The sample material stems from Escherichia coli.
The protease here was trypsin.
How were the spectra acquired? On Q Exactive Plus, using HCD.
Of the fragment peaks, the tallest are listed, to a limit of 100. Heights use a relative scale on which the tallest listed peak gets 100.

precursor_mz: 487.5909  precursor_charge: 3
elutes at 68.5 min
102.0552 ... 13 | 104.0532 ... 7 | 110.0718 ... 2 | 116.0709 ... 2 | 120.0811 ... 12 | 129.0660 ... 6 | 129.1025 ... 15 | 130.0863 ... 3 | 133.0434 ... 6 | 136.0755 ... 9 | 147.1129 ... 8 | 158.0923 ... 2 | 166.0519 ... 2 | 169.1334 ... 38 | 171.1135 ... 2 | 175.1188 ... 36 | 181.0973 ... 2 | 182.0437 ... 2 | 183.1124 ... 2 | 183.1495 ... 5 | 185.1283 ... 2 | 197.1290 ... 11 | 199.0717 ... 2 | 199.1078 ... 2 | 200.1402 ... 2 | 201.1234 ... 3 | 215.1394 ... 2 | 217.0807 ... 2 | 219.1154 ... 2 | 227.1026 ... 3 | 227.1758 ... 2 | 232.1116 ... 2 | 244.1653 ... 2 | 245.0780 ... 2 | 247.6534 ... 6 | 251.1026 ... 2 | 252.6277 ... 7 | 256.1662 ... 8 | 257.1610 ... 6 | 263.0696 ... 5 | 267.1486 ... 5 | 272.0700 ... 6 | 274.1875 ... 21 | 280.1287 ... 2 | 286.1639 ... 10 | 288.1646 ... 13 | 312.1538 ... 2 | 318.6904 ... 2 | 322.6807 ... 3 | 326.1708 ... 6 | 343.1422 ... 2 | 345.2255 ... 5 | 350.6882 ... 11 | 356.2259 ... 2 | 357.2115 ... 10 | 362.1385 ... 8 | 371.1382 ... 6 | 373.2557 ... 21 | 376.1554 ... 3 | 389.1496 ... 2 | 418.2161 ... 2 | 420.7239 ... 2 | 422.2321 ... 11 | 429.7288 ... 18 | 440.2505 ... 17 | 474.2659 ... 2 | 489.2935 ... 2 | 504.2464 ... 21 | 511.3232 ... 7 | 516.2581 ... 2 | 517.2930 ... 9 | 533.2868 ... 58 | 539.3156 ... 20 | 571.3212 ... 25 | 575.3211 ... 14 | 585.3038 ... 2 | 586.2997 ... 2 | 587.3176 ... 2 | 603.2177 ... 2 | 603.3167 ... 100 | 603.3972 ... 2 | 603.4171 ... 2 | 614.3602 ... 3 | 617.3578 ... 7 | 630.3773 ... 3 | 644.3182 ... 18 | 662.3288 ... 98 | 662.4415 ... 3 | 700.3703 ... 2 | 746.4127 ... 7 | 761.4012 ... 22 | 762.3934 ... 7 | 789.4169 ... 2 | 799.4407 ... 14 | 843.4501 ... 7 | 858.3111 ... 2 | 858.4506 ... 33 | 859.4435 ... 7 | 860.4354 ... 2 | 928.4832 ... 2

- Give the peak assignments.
  102.0552 (imm. E), 104.0532 (imm. M), 133.0434 (imm. C(cam)), 158.0923 (y_1-NH3), 169.1334 (int VP-CO), 175.1188 (y_1), 197.1290 (int VP), 252.6277 (b_4^2), 257.1610 (y_2-NH3), 263.0696 (int DM[+15.9949]), 267.1486 (y_4^2), 274.1875 (y_2), 326.1708 (int PVE), 350.6882 (b_6^2), 356.2259 (y_3-NH3), 357.2115 (b_3), 362.1385 (int DM[+15.9949]V), 371.1382 (int VEC[+57.0215]-H2O), 373.2557 (y_3), 376.1554 (int LDM[+15.9949]), 389.1496 (int VEC[+57.0215]), 420.7239 (y_7-H2O^2), 429.7288 (y_7^2), 440.2505 (b_4-CH4SO), 504.2464 (b_4), 516.2581 (y_4-NH3), 533.2868 (y_4), 539.3156 (b_5-CH4SO), 575.3211 (a_5), 585.3038 (b_5-H2O), 603.3167 (b_5), 644.3182 (y_5-H2O), 662.3288 (y_5), 700.3703 (b_6), 761.4012 (y_6), 799.4407 (b_7), 858.4506 (y_7), 928.4832 (b_8)

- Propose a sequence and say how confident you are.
  KLDM[+15.9949]VPVEC[+57.0215]VVR
How sure: confident, 99%
Looks chimeric with: TDKLIMSVPEVAR [z=3] - 217.0807 (b_2), 345.2255 (y_3), 474.2659 (y_4), 571.3212 (y_5), 789.4169 (b_7)